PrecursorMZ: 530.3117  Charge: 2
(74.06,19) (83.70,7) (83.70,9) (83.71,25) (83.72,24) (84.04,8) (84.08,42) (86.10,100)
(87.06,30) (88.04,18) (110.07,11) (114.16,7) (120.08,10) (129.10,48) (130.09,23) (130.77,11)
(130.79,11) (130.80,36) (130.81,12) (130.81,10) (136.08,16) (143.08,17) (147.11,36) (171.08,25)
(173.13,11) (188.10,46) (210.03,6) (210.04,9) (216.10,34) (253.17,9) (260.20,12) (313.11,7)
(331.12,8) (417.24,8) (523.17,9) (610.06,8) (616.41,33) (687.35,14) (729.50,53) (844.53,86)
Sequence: NTDLSRILK
Posterior probability: 0.99
Modified residues: none; Elemental formula: C45H82N14O15; Theoretical neutral mass: 1058.6084 Da; Mass error: +0.4 ppm; Share of listed intensity explained: 67%; From protein: Large ribosomal subunit protein uL4 (RPL4, P36578); Organism: Homo sapiens; Measured neutral mass: 1058.609 Da; Stretches of unproven order: N1-T2, S5-R6
Ions assigned:
- 147.11: y1
- 260.20: y2
- 616.41: y5
- 729.50: y6
- 844.53: y7
- 216.10: b2
- 331.12: b3
- 687.35: b6
- 129.10: y1-18
- 130.09: y1-17
- 313.11: b3-18
- 87.06: a1
- 188.10: a2
- 74.06: immonium T
- 84.08: immonium K-17
- 86.10: immonium L/I
- 88.04: immonium D

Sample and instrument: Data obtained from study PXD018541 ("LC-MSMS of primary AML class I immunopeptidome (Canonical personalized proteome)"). Origin (species): Homo sapiens. About 98 million thawed leukemic blasts were snap-frozen. MHC class I peptides were immunopurified and analysed by label-free LC-MS/MS on a Q Exactive HF, mostly in two technical replicates per sample. Sample details: material: leukemic blasts; clinical group: acute myeloid leukemia; extract: MHC class I peptides. The workflow contained no protease digestion step. MS used: Q Exactive HF.